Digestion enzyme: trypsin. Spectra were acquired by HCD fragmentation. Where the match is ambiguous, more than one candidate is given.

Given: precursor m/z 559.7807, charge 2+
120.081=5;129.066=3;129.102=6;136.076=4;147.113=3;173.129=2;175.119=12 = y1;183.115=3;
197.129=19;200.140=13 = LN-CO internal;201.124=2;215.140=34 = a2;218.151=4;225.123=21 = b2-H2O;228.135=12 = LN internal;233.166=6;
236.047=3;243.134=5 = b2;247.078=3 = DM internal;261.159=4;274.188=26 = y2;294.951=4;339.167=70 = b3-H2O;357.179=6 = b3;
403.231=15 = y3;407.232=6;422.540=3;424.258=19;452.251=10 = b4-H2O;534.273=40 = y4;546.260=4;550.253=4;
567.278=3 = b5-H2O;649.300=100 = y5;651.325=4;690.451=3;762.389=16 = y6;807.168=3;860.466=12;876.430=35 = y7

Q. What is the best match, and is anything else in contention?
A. {"ELNIDMEVR": "99%"}

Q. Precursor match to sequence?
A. From the calculated m/z, 559.7792, an error of +2.8 ppm follows.

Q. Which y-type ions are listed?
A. y1, y2, y3, y4, y5, y6 and y7.